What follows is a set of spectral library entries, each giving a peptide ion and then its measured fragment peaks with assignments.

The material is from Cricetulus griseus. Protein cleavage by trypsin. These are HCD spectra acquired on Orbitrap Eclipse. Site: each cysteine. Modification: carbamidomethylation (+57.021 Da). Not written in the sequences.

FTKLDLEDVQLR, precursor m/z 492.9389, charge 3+
pico 175.119 intens. 26 [y1]
pico 176.107 intens. 10
pico 183.148 intens. 12
pico 187.107 intens. 13
pico 189.086 intens. 8
pico 200.119 intens. 8 [y3-NH3²⁺]
pico 200.140 intens. 12 [int VQ-CO]
pico 201.123 intens. 8
pico 212.142 intens. 8 [int TK-H2O]
pico 221.128 intens. 16 [a2]
pico 228.135 intens. 9 [int VQ]
pico 230.148 intens. 11 [int TK]
pico 249.124 intens. 11 [b2]
pico 288.203 intens. 24 [y2]
pico 345.713 intens. 15
pico 416.261 intens. 71 [y3]
pico 455.591 intens. 19
pico 470.298 intens. 8 [int KLDL]
pico 490.300 intens. 8 [b4]
pico 497.259 intens. 9
pico 515.329 intens. 51 [y4]
pico 553.799 intens. 8
pico 587.315 intens. 11 [b5-H2O]
pico 589.322 intens. 28
pico 605.328 intens. 35 [b5]
pico 614.856 intens. 8 [y10²⁺]
pico 615.350 intens. 10
pico 630.357 intens. 100 [y5]
pico 645.371 intens. 17
pico 665.374 intens. 15 [y11²⁺]
pico 718.407 intens. 26 [b6]
pico 741.387 intens. 20 [y6-H2O]
pico 758.448 intens. 16
pico 759.404 intens. 40 [y6]
pico 815.423 intens. 8
pico 847.450 intens. 8 [b7]
pico 962.480 intens. 18 [b8]
pico 987.518 intens. 16 [y8]
pico 1100.601 intens. 12 [y9]
pico 1101.579 intens. 9
Confidence: 99%

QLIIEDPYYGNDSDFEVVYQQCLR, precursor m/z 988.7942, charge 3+
pico 214.155 intens. 8 [a2]
pico 227.175 intens. 8 [int LI]
pico 242.150 intens. 14 [b2]
pico 277.119 intens. 14 [int FE]
pico 292.128 intens. 9 [int YQ]
pico 355.231 intens. 21 [b3]
pico 358.162 intens. 6 [int IED]
pico 448.234 intens. 17 [y3]
pico 451.296 intens. 6 [b4-NH3]
pico 468.315 intens. 6 [b4]
pico 559.265 intens. 6 [y4-NH3]
pico 576.293 intens. 32 [y4]
pico 597.353 intens. 6 [b5]
pico 652.217 intens. 7
pico 687.330 intens. 8 [y5-NH3]
pico 694.370 intens. 14 [b6-H2O]
pico 704.348 intens. 38 [y5]
pico 712.387 intens. 19 [b6]
pico 748.248 intens. 10
pico 867.413 intens. 100 [y6]
pico 912.340 intens. 7
pico 949.456 intens. 6 [y7-NH3]
pico 957.013 intens. 8
pico 966.480 intens. 75 [y7]
pico 968.472 intens. 10
pico 972.504 intens. 18 [b8]
pico 1065.547 intens. 39 [y8]
pico 1135.568 intens. 16 [b9]
pico 1189.438 intens. 6
pico 1194.590 intens. 22 [y9]
pico 1196.614 intens. 7
pico 1274.624 intens. 11
pico 1341.663 intens. 9 [y10]
pico 1388.178 intens. 7
pico 1419.216 intens. 6
pico 1456.684 intens. 7 [y11]
pico 1623.745 intens. 12
pico 1624.728 intens. 7
pico 1829.788 intens. 9 [y15]
pico 1831.847 intens. 7
Confidence: 99%